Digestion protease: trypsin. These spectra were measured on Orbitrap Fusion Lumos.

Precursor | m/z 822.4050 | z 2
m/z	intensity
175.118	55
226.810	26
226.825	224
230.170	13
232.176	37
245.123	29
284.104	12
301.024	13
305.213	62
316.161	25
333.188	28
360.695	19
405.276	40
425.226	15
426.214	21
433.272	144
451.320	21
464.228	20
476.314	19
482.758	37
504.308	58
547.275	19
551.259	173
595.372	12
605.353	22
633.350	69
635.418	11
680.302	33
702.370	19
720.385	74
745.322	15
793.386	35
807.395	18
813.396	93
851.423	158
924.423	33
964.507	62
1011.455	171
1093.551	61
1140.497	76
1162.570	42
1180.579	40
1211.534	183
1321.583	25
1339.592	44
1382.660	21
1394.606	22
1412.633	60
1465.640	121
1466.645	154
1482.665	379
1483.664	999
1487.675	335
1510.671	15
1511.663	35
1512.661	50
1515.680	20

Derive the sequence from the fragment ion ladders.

The precursor ion (m/z 822.4050, charge 2+) has a neutral mass of 1642.795 Da.

y ions read from the C-terminal end; the starting point is water plus a proton (19.018):
y1 175.118: +156.100 = R
y3 333.188: +158.070 = tentatively A + S, or G + T, order unknown
y4 464.228: +131.040 = M
y5 551.259: +87.031 = S
y6 680.302: +129.043 = E
y7 793.386: +113.084 = L/I
y8 924.423: +131.037 = M
y9 1011.455: +87.032 = S
y10 1140.497: +129.042 = E
y11 1211.534: +71.037 = A
Taking the last y ion from MH+ leaves 432.27 = Q with the terminal +304.21

b series, N-terminal end first, starting from the mass of a proton (1.007):
b1 433.272: +432.265 = Q with the terminal +304.21
b2 504.308: +71.036 = A
b3 633.350: +129.042 = E
b4 720.385: +87.035 = S
b5 851.423: +131.038 = M
b6 964.507: +113.084 = L/I
b7 1093.551: +129.044 = E
b8 1180.579: +87.028 = S
b10 1382.660: +202.081 = tentatively A + M, or C + V, or T + T, order unknown
Remainder from the last b ion to MH+ minus water: 243.13 = tentatively R + S, order unknown

Joining the ladders at b 1382.660 and y 333.188: 71.04 = A
Joining the ladders at b 1382.660 and y 175.118: 87.03 = S

The peptide [TMTpro]-QAESMLESMASR is the match, with a theoretical mass of 1642.798 Da. The mass differences alone cannot distinguish L from I.

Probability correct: 0.99
Labelled peaks:
- y1, 175.12
- y3, 333.19
- y4, 464.23
- y5, 551.26
- y6, 680.30
- y7, 793.39
- y8, 924.42
- y9, 1011.46
- y10, 1140.50
- y11, 1211.53
- b1, 433.27
- b2, 504.31
- b3, 633.35
- b4, 720.39
- b5, 851.42
- b6, 964.51
- b7, 1093.55
- b8, 1180.58
- b10, 1382.66
- y2-NH3, 245.12
- y3-NH3, 316.16
- b4-H2O, 702.37
- b8-H2O, 1162.57
- a1, 405.28
- a2, 476.31
- a3, 605.35
- p-H2O++, 813.40
- intact tag, 305.21